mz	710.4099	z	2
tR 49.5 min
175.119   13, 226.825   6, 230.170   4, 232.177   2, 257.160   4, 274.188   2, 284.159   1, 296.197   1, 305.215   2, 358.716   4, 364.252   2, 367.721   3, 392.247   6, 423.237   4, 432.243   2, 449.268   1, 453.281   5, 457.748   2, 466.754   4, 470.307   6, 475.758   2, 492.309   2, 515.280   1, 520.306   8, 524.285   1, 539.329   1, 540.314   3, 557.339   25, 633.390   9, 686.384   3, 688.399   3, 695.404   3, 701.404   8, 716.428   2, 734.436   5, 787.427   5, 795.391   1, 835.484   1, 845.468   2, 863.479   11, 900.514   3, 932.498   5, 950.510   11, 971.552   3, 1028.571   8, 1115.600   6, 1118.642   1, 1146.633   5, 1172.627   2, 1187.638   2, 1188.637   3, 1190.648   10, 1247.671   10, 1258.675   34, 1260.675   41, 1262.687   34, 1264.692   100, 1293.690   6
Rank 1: (tmtpro)-SGALTESPVVR (99%)
Chemical formula: C55[13C]7H107N15[15N]2O20 | Error: -0.1 ppm | Intensity explained: 36% | Backbone bonds with an ion: 9 of 10 | Neutral mass: 1418.805 Da
Explained peaks: 175.12 (y1), 257.16 (y2-17), 274.19 (y2), 284.16 (int(SPV)), 296.20 (int(PVV)), 305.22 (intact tag), 364.25 (a1), 392.25 (b1), 449.27 (b2), 453.28 (y4-17), 470.31 (y4), 492.31 (a3), 520.31 (b3), 539.33 (y5-18), 540.31 (y5-17), 557.34 (y5), 633.39 (b4), 686.38 (y6), 701.40 (parent-18(2+)), 716.43 (b5-18), 734.44 (b5), 787.43 (y7), 835.48 (a6), 845.47 (b6-18), 863.48 (b6), 900.51 (y8), 932.50 (b7-18), 950.51 (b7), 971.55 (y9), 1028.57 (y10), 1118.64 (a9), 1146.63 (b9)

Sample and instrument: Digestion: trypsin. Run on Orbitrap Fusion Lumos.